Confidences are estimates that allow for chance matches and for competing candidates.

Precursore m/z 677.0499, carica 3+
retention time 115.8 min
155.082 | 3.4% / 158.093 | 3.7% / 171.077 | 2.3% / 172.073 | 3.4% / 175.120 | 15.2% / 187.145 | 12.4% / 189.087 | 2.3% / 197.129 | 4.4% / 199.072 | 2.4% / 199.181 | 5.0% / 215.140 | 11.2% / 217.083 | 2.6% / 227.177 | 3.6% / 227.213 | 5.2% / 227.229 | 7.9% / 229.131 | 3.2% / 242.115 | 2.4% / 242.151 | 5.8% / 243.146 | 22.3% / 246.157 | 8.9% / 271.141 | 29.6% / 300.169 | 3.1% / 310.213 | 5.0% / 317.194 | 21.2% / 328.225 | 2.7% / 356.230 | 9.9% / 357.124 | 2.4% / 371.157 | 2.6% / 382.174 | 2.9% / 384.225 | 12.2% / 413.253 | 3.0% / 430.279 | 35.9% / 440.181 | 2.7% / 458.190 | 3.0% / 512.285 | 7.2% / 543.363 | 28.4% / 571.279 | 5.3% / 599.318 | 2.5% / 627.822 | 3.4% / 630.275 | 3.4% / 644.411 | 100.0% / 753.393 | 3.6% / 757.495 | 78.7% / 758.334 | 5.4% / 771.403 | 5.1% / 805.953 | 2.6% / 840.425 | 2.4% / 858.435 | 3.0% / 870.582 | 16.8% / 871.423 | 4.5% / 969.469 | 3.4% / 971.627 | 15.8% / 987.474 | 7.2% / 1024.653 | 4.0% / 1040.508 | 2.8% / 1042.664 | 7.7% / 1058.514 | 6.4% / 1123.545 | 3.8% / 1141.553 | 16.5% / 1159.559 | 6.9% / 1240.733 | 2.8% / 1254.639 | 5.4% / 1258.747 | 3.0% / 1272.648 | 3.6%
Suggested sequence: GGGVIQSTASEATLITLLAAR
Match confidence: 99%
Share of listed intensity explained: 90%; Taxon: Danio rerio; Neutral mass: 2028.128 Da; Order not shown by the fragments: T8-A9
Peak identities:
644.411  y6
757.495  y7
430.279  y4
271.141  b4
543.363  y5
243.146  a4
317.194  y3
870.582  y8
1141.553  b13-H2O
971.627  y9
175.120  y1
187.145  internal TL-CO
384.225  b5
215.140  internal TL
356.230  a5
246.157  y2
1042.664  y10
512.285  b6
987.474  b11
1159.559  b13
1058.514  b12
242.151  internal IQ
1254.639  b14-H2O
771.403  b9
310.213  internal TLI-H2O
199.181  internal LI-CO
197.129  internal TL-H2O
1024.653  y10-H2O
158.093  y1-NH3
1272.648  b14
753.393  b9-H2O
227.177  internal LI
172.073  b3
969.469  b11-H2O
229.131  y2-NH3
300.169  y3-NH3
1258.747  y12
413.253  y4-NH3
858.435  b10
1040.508  b12-H2O
1240.733  y12-H2O
328.225  internal TLI
217.083  internal SE
599.318  b7
199.072  internal SE-H2O
840.425  b10-H2O
189.087  internal ST
171.077  internal ST-H2O

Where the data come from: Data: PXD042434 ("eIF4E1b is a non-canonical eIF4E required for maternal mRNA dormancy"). The analysed material came from Danio rerio. For digestion, trypsin was used. Fragmentation was carried out by HCD.